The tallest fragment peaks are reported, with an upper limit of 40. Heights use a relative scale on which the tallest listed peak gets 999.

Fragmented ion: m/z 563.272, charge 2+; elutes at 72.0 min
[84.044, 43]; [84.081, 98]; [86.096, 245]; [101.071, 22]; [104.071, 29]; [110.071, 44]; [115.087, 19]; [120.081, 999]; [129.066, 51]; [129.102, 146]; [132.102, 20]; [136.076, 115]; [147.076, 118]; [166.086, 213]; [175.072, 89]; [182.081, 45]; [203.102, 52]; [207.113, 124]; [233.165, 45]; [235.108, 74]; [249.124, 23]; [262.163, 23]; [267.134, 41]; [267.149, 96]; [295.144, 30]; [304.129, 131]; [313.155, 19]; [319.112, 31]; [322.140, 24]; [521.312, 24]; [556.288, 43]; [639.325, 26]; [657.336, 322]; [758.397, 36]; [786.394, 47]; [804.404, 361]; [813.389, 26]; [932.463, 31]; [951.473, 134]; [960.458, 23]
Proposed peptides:
- SSFFTRSFF - confident, 99%
Mods: none; Elemental formula: C55H72N12O14; Bonds covered: 6 of 8; Source protein: E3 ubiquitin-protein ligase RNF34 (RNF34, Q969K3); Location: 172-180; Taxon: Homo sapiens; Observed mass: 1124.529 Da
Fragment ions:
120.08	immonium F
147.08	a2
166.09	y1
175.07	b2
207.11	internal-SF-CO
235.11	internal-SF
249.12	internal-FT
295.14	y2-H2O
304.13	b3-H2O
313.16	y2
322.14	b3
556.29	y4
639.33	y5-H2O
657.34	y5
786.39	y6-H2O
804.40	y6
813.39	b7
932.46	a8
951.47	y7
960.46	b8

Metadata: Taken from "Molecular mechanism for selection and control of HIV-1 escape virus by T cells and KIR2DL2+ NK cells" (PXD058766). The study's record names Homo sapiens and Human immunodeficiency virus 1. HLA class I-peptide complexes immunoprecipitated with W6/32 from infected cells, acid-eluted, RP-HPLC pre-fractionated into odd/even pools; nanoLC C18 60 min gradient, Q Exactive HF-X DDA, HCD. Sample details: strain: CD4.221-C*12:02; material: B lymphoblastoid cells; treatment: HIV-1 NL4-3 PolV472A infection; genotype: virus Pol V472A mutant; time: 3 days post infection; extract: HLA class I peptides (W6/32 immunoprecipitation); fraction: even fraction pool. Which protease was used? None; the peptides were measured undigested.